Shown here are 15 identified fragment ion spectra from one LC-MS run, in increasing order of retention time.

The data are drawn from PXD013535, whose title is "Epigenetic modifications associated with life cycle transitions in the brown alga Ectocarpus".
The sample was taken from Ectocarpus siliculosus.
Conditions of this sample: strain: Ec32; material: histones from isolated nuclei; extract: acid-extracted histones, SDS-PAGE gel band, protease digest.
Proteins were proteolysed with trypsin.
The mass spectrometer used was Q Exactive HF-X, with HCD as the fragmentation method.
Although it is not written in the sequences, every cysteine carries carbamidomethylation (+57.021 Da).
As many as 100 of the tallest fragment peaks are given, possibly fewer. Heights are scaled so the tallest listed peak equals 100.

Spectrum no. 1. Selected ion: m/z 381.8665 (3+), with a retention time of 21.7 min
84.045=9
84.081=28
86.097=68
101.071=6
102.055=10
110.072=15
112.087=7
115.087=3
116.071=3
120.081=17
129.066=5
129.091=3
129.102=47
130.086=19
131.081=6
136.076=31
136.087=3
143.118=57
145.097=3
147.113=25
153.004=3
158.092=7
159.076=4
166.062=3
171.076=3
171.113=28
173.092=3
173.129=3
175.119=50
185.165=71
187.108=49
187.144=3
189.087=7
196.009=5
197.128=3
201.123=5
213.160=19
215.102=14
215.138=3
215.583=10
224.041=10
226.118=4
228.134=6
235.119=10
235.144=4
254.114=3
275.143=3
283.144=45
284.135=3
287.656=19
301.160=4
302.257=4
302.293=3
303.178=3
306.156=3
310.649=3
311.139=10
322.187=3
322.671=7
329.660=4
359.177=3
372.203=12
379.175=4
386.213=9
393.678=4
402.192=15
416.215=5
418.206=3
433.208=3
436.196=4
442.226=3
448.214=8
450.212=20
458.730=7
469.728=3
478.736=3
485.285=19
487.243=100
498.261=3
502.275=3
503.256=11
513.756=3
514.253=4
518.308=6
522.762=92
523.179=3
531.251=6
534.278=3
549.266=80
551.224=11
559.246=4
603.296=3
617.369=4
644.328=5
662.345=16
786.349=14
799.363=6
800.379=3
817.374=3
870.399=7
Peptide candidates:
1) VAGLGGDRQDR (prob. 99%)
Fragment ions:
487.243  y9^2+
522.762  y10^2+
86.097  immonium L/I
143.118  a2
175.119  y1
171.113  b2
287.656  y4^2+
402.192  y7^2+
786.349  y7-17
84.045  immonium Q-17
112.087  immonium R-17
158.092  y1-17
458.730  y8^2+
101.071  immonium Q
228.134  b3
393.678  y7-17^2+
514.253  y10-17^2+
418.206  y3
513.756  y10-18^2+
306.156  y8^3+

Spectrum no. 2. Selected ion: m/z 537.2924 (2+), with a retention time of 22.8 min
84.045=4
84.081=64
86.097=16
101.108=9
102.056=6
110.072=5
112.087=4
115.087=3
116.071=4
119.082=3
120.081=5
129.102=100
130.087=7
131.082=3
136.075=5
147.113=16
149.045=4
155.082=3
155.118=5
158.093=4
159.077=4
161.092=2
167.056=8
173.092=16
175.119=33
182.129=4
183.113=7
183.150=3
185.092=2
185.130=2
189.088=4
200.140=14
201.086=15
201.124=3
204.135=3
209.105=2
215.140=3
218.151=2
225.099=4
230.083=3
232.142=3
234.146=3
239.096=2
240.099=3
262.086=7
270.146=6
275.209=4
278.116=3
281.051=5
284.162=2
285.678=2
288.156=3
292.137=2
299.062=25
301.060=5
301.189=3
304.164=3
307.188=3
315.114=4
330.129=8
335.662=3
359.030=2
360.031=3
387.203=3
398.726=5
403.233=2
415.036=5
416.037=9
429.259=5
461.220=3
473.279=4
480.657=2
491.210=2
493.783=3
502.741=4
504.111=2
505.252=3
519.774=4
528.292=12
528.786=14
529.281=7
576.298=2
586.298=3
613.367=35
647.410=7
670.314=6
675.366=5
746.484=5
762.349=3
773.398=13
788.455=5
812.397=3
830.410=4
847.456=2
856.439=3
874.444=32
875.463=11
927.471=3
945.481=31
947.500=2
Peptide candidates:
1) KATCPIVER (prob. 99%)
Fragment ions:
84.081  immonium K-17
613.367  y5
175.119  y1
874.444  y7
945.481  y8
86.097  immonium L/I
528.786  precursor-17^2+
200.140  b2
773.398  y6
528.292  precursor-18^2+
101.108  a1
183.113  b2-17
102.056  immonium E
182.129  b2-18
112.087  immonium R-17
84.045  immonium E-18
158.093  y1-17
387.203  y6^2+
461.220  b4
304.164  y2
856.439  y7-18
927.471  y8-18
301.189  b3
307.188  y5^2+
403.233  y3
284.162  b3-17

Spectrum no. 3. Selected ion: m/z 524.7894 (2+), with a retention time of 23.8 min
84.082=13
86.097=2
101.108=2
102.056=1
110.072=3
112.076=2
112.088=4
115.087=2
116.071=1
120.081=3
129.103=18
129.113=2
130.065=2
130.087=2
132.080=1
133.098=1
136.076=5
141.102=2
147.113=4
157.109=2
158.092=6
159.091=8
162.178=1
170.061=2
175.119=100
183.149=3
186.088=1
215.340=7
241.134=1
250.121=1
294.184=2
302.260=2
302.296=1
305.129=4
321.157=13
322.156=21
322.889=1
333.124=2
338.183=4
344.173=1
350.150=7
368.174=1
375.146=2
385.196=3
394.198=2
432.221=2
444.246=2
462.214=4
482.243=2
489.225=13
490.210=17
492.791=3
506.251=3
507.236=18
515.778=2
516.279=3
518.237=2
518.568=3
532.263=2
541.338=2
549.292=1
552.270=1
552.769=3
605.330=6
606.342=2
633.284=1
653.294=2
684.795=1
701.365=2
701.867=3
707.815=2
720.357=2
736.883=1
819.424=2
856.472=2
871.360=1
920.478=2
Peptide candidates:
1) KTVDPM(ox)TLK (prob. 90%)
Fragment ions:
129.103  y1-18
84.082  immonium K-17
605.330  y5
147.113  y1
516.279  precursor-17^2+
492.791  precursor-64^2+
86.097  immonium L/I
444.246  b4
920.478  y8
130.087  y1-17
856.472  y8-64
720.357  y6
101.108  a1
515.778  precursor-18^2+
819.424  y7

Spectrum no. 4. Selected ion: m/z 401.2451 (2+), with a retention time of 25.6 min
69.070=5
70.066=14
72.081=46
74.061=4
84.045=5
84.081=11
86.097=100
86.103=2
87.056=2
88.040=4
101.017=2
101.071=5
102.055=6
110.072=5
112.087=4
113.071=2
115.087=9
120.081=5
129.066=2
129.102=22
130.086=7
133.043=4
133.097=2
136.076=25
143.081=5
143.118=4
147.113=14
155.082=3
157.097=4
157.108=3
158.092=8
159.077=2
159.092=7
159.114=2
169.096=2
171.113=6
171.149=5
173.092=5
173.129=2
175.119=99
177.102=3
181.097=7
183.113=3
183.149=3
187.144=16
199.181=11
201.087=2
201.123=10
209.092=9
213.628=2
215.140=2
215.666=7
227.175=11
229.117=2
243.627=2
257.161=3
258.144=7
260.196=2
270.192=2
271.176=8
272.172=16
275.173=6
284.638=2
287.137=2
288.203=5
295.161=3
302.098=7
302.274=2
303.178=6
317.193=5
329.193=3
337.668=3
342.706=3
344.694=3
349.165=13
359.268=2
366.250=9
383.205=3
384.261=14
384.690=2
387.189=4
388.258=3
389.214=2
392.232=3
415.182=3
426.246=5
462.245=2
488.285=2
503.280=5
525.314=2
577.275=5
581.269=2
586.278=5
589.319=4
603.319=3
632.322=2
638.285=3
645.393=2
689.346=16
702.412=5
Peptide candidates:
1) VGTGQVIK (prob. 95%)
Fragment ions:
86.097  immonium L/I
72.081  immonium V
129.102  a2
147.113  y1
84.081  immonium K-17
130.086  y1-17
258.144  b3
702.412  y7
101.071  immonium Q
84.045  immonium Q-17
157.097  b2
74.061  immonium T
342.706  y7-18^2+
359.268  y3
645.393  y6
260.196  y2
287.137  internal TGQ
Looks chimeric with: IGEDIQK (2+, m/z 401.72): b2 171.113, y2 275.173, y3 388.258, b4 415.182, y4 503.280, y5 632.322, y6 689.346

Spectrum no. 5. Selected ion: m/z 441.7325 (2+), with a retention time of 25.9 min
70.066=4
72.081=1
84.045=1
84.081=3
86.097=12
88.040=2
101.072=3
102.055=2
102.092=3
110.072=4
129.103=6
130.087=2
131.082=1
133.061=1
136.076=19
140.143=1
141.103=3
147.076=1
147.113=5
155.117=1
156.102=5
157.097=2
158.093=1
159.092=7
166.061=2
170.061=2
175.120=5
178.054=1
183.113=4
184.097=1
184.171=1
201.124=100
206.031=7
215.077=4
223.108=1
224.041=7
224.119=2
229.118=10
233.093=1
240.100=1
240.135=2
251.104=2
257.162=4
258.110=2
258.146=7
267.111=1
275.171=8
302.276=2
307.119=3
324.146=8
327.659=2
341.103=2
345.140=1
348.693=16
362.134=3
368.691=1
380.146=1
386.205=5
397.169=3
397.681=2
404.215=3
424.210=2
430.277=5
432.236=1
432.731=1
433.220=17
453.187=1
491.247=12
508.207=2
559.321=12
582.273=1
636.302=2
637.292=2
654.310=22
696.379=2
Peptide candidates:
1) WHELAAR (prob. 90%)
Fragment ions:
433.220  precursor-17^2+
348.693  y6^2+
86.097  immonium L/I
559.321  y5
324.146  b2
159.092  immonium W
175.120  y1
430.277  y4
110.072  immonium H
696.379  y6
102.055  immonium E
84.045  immonium E-18
453.187  b3
158.093  y1-17
432.731  precursor-18^2+

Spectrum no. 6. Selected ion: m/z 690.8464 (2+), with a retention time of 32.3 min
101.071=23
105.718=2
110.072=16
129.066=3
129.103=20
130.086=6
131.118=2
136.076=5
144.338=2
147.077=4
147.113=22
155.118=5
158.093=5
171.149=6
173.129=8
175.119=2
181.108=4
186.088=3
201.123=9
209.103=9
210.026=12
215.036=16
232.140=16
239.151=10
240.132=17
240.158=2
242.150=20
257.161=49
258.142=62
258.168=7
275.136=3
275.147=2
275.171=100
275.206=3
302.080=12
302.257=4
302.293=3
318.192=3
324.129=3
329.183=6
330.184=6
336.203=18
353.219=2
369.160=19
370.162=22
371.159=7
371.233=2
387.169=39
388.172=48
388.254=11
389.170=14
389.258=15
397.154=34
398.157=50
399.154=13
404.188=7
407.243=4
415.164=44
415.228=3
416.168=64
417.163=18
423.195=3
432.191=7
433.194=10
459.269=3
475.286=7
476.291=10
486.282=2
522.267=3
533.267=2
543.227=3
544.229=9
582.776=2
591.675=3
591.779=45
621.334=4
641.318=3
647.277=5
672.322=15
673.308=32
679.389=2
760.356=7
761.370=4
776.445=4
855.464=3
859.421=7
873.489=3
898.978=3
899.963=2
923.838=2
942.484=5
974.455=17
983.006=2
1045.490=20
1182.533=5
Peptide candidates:
1) VVHADVLQDGDGR (prob. 99%)
Fragment ions:
591.779  y11^2+
101.071  immonium Q
1045.490  y10
336.203  b3
974.455  y9
110.072  immonium H
232.140  y2
859.421  y8
404.188  y4
760.356  y7
171.149  a2
158.093  y1-17
647.277  y6
407.243  b4
621.334  b6
522.267  b5
318.192  b3-18
641.318  y12^2+
582.776  y11-18^2+
175.119  y1

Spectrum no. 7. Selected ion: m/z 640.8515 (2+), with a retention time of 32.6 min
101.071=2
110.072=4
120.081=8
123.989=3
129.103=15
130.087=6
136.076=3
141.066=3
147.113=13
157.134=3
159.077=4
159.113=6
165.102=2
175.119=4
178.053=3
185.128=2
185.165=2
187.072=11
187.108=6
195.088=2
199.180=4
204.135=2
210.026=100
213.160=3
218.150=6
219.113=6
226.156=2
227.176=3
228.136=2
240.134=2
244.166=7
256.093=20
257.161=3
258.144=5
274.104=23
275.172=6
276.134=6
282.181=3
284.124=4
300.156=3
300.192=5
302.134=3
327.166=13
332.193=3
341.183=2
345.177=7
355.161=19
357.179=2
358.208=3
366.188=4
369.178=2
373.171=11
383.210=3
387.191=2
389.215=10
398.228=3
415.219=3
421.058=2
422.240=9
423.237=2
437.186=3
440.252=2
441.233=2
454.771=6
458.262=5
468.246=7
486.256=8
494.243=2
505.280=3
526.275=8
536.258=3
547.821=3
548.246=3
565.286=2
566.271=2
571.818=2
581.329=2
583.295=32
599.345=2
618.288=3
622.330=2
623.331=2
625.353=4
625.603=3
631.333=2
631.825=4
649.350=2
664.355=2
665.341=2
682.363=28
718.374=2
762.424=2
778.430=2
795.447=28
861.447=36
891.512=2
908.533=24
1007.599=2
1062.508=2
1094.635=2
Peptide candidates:
1) ADSVLLVGHGNAK (prob. 99%)
Fragment ions:
583.295  y6
795.447  y8
682.363  y7
908.533  y9
274.104  b3
256.093  b3-18
355.161  b4-18
129.103  y1-18
147.113  y1
373.171  b4
187.072  b2
389.215  y4
526.275  y5
486.256  b5
345.177  a4
468.246  b5-18
159.113  internal SV-28
130.087  y1-17
454.771  y9^2+
218.150  y2
187.108  internal SV
300.192  internal SVL
458.262  a5
199.180  internal LL-28
110.072  immonium H
159.077  a2
284.124  internal DSV-18
227.176  internal LL
415.219  internal DSVL
547.821  y11^2+
398.228  y8^2+
302.134  internal DSV
213.160  internal VL
332.193  y3
282.181  internal SVL-18
599.345  b6
185.165  internal VL-28
581.329  b6-18
665.341  y7-17
891.512  y9-17
1094.635  y11
566.271  y6-17
1007.599  y10
195.088  internal GH

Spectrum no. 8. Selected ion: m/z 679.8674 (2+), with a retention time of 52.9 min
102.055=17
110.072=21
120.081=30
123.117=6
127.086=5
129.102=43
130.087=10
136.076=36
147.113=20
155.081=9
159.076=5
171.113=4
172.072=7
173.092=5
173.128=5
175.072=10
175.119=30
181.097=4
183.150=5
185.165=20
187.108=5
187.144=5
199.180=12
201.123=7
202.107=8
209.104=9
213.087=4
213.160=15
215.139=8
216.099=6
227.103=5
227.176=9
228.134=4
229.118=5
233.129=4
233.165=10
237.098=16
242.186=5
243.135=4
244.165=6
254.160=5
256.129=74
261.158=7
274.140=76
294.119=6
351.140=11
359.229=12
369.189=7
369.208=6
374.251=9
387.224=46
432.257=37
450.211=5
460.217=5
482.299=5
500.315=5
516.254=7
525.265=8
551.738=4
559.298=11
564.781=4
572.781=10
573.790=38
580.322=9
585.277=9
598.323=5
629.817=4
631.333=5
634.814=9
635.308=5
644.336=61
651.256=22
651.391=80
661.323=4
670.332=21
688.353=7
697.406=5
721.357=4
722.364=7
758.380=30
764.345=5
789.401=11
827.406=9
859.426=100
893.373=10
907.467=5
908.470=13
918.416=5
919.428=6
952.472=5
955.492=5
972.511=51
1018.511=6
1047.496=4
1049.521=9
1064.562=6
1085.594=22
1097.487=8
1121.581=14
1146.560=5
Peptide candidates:
1) SSVLITNPDGSLR (prob. 99%)
Fragment ions:
859.426  y8
274.140  b3
256.129  b3-18
644.336  y6
972.511  y9
387.224  b4
432.257  y4
175.119  y1
758.380  y7
1085.594  y10
359.229  a4
175.072  b2
482.299  b5-18
955.492  y9-17

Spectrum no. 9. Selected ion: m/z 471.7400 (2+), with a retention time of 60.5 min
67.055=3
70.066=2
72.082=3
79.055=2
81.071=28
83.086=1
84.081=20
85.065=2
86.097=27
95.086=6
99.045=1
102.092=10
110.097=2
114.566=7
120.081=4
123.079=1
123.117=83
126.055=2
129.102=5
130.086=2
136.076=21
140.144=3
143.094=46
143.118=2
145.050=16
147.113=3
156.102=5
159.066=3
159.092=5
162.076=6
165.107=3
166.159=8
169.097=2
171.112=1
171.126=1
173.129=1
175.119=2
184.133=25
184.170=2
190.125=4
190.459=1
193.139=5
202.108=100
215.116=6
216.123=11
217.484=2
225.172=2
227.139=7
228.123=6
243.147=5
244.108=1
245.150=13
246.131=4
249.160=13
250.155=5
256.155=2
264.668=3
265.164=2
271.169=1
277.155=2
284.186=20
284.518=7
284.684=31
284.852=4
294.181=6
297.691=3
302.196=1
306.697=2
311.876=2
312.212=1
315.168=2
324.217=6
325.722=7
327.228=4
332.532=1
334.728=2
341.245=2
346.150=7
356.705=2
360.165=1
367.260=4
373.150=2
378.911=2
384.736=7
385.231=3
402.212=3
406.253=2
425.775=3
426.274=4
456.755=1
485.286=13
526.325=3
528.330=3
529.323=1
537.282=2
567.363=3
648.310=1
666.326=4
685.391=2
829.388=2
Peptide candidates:
1) LYEGWFK (prob. 90%)
Fragment ions:
86.097  immonium L/I
136.076  immonium Y
84.081  immonium K-17
249.160  a2
294.181  y2
129.102  y1-18
159.092  immonium W
120.081  immonium F
666.326  y5
147.113  y1
537.282  y4
829.388  y6
130.086  y1-17
277.155  b2
648.310  y5-18

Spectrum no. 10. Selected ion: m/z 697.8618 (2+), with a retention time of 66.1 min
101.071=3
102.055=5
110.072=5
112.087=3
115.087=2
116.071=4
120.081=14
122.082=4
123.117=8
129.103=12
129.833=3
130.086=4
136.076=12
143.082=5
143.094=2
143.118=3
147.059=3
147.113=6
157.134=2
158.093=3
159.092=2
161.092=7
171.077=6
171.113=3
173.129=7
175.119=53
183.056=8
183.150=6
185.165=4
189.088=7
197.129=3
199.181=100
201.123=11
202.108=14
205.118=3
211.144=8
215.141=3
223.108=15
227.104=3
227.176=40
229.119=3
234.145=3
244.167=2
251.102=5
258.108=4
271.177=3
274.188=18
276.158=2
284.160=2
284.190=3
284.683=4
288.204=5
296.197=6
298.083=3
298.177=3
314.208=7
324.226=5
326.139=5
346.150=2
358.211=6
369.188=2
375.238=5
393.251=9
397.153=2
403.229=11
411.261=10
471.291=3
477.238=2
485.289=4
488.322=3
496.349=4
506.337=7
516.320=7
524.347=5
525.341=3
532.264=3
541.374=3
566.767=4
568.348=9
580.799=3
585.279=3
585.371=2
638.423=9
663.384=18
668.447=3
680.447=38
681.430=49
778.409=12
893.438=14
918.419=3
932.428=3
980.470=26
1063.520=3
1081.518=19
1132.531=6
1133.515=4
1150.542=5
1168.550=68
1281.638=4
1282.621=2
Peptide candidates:
1) LLSTSDDFIEVR (prob. 99%)
Fragment ions:
199.181  a2
1168.550  y10
175.119  y1
227.176  b2
980.470  y8
1081.518  y9
274.188  y2
663.384  y5
120.081  immonium F
893.438  y7
778.409  y6
201.123  internal LS
403.229  y3
189.088  internal ST
516.320  y4
161.092  internal ST-28
173.129  internal LS-28
314.208  b3
171.077  internal ST-18
296.197  b3-18
102.055  immonium E
1150.542  y10-18
1281.638  y11
158.093  y1-17
229.119  internal EV
112.087  immonium R-17

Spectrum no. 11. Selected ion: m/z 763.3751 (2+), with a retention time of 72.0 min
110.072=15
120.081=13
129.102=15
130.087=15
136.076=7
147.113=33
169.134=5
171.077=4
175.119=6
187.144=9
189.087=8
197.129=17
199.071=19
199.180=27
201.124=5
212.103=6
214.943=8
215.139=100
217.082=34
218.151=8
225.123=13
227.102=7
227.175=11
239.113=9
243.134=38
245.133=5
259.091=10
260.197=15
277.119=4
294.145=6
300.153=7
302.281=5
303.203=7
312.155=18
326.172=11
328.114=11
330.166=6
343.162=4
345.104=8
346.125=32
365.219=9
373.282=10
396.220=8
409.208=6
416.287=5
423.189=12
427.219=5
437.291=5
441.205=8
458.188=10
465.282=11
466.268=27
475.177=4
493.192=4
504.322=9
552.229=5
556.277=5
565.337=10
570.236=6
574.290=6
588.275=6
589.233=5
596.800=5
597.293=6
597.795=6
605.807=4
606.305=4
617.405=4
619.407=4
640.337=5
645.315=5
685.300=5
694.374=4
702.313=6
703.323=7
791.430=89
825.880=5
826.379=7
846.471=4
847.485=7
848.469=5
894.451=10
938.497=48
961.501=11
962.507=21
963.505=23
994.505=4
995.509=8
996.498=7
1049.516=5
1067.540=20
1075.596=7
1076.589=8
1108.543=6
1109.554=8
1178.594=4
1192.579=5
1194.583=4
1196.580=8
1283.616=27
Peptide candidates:
1) ELSEEFPEVTFAK (prob. 99%)
Fragment ions:
215.139  a2
791.430  y7
938.497  y8
243.134  b2
217.082  internal SE
147.113  y1
346.125  internal SEE
1283.616  y11
466.268  y4
1067.540  y9
199.071  internal SE-18
312.155  b3-18
129.102  y1-18
130.087  y1-17
225.123  b2-18
120.081  immonium F
326.172  internal PEV
328.114  internal SEE-18
259.091  internal EE
565.337  y5
365.219  y3
1196.580  y10
189.087  internal SE-28
396.220  y7^2+
218.151  y2
227.102  internal PE
570.236  b5-18
574.290  internal PEVTF
330.166  b3
201.124  y2-17
427.219  internal PEVT
493.192  internal SEEF
277.119  internal EF
694.374  y6

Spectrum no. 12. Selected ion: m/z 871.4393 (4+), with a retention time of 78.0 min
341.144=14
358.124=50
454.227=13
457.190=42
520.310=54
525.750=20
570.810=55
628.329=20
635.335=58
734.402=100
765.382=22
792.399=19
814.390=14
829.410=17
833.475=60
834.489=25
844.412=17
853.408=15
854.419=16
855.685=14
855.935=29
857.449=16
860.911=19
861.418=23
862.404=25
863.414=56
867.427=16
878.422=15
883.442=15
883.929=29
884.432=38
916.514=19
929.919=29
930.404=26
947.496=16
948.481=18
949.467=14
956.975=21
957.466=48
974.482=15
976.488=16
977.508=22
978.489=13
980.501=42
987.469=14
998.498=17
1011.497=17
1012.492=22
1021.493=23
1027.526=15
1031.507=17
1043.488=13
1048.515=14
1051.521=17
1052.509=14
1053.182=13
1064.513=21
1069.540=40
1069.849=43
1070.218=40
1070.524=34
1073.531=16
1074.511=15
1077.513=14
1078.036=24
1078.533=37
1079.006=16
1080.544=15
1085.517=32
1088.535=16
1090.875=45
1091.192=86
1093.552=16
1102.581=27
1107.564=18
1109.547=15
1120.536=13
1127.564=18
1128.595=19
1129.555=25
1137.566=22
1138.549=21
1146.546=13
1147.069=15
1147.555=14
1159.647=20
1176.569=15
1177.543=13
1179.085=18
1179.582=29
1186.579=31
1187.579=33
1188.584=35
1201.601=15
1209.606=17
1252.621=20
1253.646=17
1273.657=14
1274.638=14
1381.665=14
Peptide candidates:
1) VINDNFGIKEALM(ox)TTVHAMTATQM(ox)VVDGTSKK (prob. 85%)
Fragment ions:
734.402  y7
833.475  y8
635.335  y6
520.310  y5
1090.875  y30^3+
980.501  y9
1179.582  b22-17^2+
861.418  y16^2+ isotope
1137.566  b21^2+
977.508  b18-17^2+
860.911  y16^2+
792.399  y15^2+
1179.085  b22-18^2+
1209.606  y11
1011.497  y19^2+
1051.521  b19^2+
976.488  y27^3+
1093.552  b20-17^2+
1201.601  b11

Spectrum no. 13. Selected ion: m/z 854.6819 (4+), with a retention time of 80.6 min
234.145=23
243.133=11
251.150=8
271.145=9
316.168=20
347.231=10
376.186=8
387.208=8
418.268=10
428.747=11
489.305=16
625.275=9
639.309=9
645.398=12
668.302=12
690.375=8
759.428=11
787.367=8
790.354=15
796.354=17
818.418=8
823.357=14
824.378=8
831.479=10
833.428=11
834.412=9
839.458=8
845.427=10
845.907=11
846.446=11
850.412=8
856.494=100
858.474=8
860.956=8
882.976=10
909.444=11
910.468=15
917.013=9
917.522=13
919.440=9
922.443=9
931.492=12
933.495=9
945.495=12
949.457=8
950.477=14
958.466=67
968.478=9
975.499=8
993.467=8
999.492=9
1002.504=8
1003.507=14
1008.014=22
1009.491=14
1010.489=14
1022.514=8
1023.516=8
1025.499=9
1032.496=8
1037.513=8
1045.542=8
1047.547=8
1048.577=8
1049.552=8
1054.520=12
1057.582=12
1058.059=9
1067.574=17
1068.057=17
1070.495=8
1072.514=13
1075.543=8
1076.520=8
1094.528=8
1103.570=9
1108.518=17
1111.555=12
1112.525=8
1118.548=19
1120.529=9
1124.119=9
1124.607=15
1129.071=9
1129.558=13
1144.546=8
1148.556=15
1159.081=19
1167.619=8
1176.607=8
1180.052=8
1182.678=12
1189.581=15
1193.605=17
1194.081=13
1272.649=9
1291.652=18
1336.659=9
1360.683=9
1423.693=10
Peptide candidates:
1) VLIAAEYNGVELEVPEFNHPSDSKSPDFLAK (prob. 90%)
Fragment ions:
958.466  y17^2+
1008.014  y18^2+
1291.652  y12
1193.605  y21^2+
1072.514  y19^2+
1111.555  b20^2+
931.492  b9
1054.520  b19-17^2+
909.444  b25^3+
845.427  y15^2+
639.309  y17^3+
999.492  y18-17^2+
1129.071  y20^2+
1120.529  y20-17^2+
625.275  internal PEFNH
850.412  precursor-17^4+
975.499  y9-17
1176.607  y11-18
690.375  y6
949.457  y17-18^2+
376.186  internal DFL

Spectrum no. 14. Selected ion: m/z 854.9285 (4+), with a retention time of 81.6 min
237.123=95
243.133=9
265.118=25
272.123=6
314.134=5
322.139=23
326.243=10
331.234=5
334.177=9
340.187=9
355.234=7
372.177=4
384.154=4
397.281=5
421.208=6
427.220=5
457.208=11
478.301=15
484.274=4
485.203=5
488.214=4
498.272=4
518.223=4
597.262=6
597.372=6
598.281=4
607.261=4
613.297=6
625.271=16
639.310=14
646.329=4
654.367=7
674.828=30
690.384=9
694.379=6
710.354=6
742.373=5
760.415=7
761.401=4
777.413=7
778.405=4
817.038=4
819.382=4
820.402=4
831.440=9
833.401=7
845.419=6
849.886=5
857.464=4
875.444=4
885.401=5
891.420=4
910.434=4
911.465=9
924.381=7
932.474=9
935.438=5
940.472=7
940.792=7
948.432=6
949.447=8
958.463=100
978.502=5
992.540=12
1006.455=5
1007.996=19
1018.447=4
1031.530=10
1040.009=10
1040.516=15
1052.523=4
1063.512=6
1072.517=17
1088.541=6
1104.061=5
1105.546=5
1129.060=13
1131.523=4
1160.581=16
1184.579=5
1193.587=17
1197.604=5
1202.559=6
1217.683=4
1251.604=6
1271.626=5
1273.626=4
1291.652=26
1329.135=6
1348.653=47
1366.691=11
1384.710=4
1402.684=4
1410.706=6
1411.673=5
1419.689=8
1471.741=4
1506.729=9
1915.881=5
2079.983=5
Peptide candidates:
1) TYGYLSPELWKPTVFQSAPYQEHTDFLAK (prob. 98%)
Fragment ions:
237.123  a2
1348.653  y11
674.828  y11^2+
265.118  b2
322.139  b3
1040.516  y18^2+ isotope
478.301  y4
457.208  a4
1366.691  y23^2+
1040.009  y18^2+
340.187  internal PEL
831.440  y7
1506.729  y13
911.465  y23^3+
334.177  internal GYL
1419.689  y12
940.472  y24^3+
710.354  y12^2+
694.379  y6
1251.604  y10
1088.541  y9
421.208  internal GYLS
331.234  y3
1104.061  y19^2+
485.203  b4
314.134  internal SPE
427.220  internal LSPE
598.281  b5
384.154  internal YGY
1402.684  y12-17
891.420  y15^2+
518.223  internal PYQE

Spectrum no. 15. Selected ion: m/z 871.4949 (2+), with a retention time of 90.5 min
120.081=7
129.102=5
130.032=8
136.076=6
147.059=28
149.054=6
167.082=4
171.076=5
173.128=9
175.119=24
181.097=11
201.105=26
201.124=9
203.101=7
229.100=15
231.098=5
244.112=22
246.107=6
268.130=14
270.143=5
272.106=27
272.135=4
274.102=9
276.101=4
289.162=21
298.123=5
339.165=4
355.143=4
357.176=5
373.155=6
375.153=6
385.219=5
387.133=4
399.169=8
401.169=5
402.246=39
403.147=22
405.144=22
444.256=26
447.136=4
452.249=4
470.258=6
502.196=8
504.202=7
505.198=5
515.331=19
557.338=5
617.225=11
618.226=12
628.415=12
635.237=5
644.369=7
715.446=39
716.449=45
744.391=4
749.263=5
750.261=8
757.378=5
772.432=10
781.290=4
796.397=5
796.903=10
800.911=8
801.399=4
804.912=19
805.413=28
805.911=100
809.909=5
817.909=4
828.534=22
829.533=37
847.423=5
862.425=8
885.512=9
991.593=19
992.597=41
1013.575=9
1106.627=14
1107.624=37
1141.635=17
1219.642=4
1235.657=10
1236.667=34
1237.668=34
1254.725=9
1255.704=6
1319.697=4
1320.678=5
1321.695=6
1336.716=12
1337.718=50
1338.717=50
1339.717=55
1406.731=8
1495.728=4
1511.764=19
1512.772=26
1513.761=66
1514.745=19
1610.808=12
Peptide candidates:
1) SISSLLQQLQSLPTAR (prob. 90%)
Fragment ions:
444.256  y4
175.119  y1
1141.635  y10
772.432  y7
1013.575  y9
885.512  y8
1254.725  y11
201.124  b2
173.128  a2
644.369  y6
470.258  b5-18
270.143  b3-18
357.176  b4-18
557.338  y5
Looks chimeric with: M(ox)PCTEDYLSLILNR (2+, m/z 870.92): y2 289.162, y3 402.246, y4 515.331, y5 628.415, y6 715.446, y7 828.534, y8 991.593, y9 1106.627, y10 1235.657, y11 1336.716